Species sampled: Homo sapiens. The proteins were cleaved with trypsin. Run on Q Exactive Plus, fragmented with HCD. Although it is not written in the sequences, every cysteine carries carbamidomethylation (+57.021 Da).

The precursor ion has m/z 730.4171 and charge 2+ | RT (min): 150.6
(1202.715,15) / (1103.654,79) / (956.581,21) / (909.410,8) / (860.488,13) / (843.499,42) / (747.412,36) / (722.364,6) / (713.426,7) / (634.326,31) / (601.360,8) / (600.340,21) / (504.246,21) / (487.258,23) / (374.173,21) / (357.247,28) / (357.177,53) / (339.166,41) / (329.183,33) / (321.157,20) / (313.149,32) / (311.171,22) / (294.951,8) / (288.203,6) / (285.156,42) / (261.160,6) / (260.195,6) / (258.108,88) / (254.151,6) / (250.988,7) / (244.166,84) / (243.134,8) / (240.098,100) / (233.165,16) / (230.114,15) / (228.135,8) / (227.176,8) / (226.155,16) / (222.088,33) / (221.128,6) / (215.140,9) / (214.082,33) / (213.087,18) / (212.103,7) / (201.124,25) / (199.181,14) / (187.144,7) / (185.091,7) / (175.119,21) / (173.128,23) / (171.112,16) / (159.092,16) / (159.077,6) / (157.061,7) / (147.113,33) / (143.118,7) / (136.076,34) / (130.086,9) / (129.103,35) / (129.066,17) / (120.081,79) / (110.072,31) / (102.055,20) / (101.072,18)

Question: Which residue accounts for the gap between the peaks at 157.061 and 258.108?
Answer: A difference of 101.047 is observed; it matches threonine (T), residue mass 101.048.

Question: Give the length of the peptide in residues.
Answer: 12 residues in total.

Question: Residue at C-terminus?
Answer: Residue: lysine (K).

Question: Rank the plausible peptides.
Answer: (+42.01)-NTVFLIEMLLPK 90%

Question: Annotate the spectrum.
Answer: 102.06 Imm-E, 120.08 Imm-F, 129.07 a1, 129.10 y1-H2O, 130.09 y1-NH3, 147.11 y1, 157.06 b1, 173.13 internal TV-CO, 199.18 internal LI-CO, 201.12 internal TV, 215.14 internal IE-CO, 226.16 y2-H2O, 227.18 internal LI, 230.11 a2, 233.17 internal FL-CO, 240.10 b2-H2O, 243.13 internal IE, 244.17 y2, 258.11 b2, 261.16 internal FL, 329.18 a3, 339.17 b3-H2O, 357.18 b3, 357.25 y3, 374.17 internal IEM, 487.26 internal LIEM, 504.25 b4, 843.50 y7, 956.58 y8, 1103.65 y9, 1202.72 y10

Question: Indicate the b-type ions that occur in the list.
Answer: b1, b2, b3 and b4.

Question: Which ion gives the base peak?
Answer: The ion observed at m/z 240.098 is b2-H2O. It represents the first 2 residues (NT), charge 1+ after loss of water.

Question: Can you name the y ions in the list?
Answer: y1, y2, y3, y7, y8, y9 and y10.